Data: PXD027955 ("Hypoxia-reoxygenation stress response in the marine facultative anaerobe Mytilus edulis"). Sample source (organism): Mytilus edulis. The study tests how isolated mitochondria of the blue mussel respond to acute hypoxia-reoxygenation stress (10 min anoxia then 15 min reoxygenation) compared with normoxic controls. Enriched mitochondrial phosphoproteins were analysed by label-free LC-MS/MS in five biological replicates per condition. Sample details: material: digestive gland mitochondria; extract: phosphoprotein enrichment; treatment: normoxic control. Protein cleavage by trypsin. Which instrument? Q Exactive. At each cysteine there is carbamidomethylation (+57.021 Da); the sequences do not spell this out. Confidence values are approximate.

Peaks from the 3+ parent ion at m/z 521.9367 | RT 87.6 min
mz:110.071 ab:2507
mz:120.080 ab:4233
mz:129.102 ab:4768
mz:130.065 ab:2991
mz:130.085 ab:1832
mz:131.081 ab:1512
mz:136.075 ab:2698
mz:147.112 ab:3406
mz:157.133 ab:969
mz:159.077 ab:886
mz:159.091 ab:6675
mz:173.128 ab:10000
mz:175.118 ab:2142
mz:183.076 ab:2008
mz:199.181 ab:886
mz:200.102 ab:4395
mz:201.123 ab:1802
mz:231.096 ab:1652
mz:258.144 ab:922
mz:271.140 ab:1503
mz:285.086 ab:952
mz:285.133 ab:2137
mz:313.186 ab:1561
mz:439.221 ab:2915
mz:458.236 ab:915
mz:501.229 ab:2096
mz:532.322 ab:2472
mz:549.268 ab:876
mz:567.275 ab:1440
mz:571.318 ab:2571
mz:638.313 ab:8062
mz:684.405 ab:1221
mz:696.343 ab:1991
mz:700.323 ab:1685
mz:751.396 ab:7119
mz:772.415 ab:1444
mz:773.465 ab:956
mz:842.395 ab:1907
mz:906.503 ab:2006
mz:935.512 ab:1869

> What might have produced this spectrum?
1. AQTEAQAIIAQYEK, almost certain

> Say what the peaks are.
ion	m/z
y1-18	129.10
y1-17	130.09
imm Y	136.08
y1	147.11
b2-17	183.08
b2	200.10
y2-18	258.14
internal AQA	271.14
internal QAI	313.19
y3	439.22
b5	501.23
y4-18	549.27
y4	567.28
y5	638.31
b7	700.32
y6	751.40
y8	935.51

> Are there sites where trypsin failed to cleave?
No missed cleavages.

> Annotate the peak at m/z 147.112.
The signal at m/z 147.112 is annotated y1: the last residue (K), charge 1+.

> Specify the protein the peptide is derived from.
Band 7 domain-containing protein (MEDL_65085, A0A8S3V649), residues 245 to 258 (other genes whose proteins hold it: 1).